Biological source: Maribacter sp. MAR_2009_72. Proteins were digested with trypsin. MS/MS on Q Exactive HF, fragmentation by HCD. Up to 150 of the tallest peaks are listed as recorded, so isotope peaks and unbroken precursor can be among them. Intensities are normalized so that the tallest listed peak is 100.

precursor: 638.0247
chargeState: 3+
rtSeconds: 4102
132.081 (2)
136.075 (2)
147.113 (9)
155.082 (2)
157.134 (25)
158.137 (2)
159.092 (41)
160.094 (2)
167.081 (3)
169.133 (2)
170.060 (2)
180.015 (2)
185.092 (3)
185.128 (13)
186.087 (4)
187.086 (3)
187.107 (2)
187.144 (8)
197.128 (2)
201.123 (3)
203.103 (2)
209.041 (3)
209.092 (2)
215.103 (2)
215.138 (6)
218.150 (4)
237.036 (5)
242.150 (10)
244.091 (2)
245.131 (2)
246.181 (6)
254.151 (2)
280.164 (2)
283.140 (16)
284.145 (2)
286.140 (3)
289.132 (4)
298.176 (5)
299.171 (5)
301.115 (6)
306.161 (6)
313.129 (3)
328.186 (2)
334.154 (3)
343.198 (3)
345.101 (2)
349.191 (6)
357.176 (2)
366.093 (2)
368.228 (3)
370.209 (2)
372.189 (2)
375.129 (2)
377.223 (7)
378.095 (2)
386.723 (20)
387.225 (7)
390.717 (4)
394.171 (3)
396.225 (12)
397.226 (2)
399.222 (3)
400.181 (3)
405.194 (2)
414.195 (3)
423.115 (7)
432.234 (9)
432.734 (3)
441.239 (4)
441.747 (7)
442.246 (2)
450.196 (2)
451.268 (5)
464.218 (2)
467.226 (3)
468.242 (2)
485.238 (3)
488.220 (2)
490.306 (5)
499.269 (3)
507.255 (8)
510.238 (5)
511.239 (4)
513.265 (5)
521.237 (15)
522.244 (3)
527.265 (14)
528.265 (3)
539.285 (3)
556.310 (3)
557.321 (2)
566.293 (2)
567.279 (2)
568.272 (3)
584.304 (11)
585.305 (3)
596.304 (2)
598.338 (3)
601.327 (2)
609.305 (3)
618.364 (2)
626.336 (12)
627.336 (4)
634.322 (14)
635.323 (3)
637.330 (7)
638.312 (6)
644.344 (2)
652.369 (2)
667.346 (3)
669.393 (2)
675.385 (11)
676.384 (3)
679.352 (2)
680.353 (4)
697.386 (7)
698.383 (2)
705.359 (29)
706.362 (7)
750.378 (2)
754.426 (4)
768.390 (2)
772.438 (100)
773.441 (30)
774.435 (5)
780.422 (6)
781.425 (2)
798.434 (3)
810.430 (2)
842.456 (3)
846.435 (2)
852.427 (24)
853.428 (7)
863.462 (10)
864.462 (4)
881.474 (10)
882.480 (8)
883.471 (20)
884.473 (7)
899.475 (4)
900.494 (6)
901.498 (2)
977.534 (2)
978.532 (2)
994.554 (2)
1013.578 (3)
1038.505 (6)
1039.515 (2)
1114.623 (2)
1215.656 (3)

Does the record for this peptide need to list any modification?
No modification to report.

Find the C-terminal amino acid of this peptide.
Residue: lysine (K).

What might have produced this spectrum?
ALGQDVLTTLQPGQLMVK
Posterior probability: 99%

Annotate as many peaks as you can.
147.113 y(1), 246.181 y(2), 377.223 y(3), 490.306 y(4), 618.364 y(5), 675.385 y(6), 772.438 y(7), 386.723 y(7) 2+, 900.494 y(8), 1013.578 y(9), 1114.623 y(10), 185.128 b(2), 242.150 b(3), 370.209 b(4), 485.238 b(5), 584.304 b(6), 697.386 b(7), 798.434 b(8), 899.475 b(9), 883.471 y(8)-NH3, 467.226 b(5)-H2O, 566.293 b(6)-H2O, 567.279 b(6)-NH3, 680.353 b(7)-NH3, 780.422 b(8)-H2O, 881.474 b(9)-H2O, 994.554 b(10)-H2O, 157.134 a(2), 556.310 a(6), 669.393 a(7), 155.082 internal-PG, 185.092 internal-TT-H2O, 186.087 internal-GQ, 187.107 internal-DV-CO, 187.144 internal-LT-CO, 197.128 internal-LT-H2O, 203.103 internal-TT, 215.103 internal-DV, 215.138 internal-LT, 244.091 internal-QD, 245.131 internal-LM, 283.140 internal-QPG, 299.171 internal-LGQ, 301.115 internal-GQD, 328.186 internal-DVL, 343.198 internal-TLQ, 396.225 internal-LQPG, 400.181 internal-GQDV, 414.195 internal-LGQD, 527.265 internal-PGQLM, 626.336 internal-PGQLMV, 158.137 a(2) isotope, 284.145 internal-QPG isotope, 387.225 y(7) 2+ isotope, 397.226 internal-LQPG isotope, 528.265 internal-PGQLM isotope, 585.305 b(6) isotope, 627.336 internal-PGQLMV isotope, 676.384 y(6) isotope, 698.383 b(7) isotope, 773.441 y(7) isotope, 781.425 b(8)-H2O isotope, 882.480 b(9)-H2O isotope, 884.473 y(8)-NH3 isotope, 901.498 y(8) isotope

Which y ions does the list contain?
y1, y2, y3, y4, y5, y6, y7, y8, y9 and y10.

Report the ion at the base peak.
mz=772.438; ion=y(7); description=the last 7 residues (PGQLMVK), charge 1+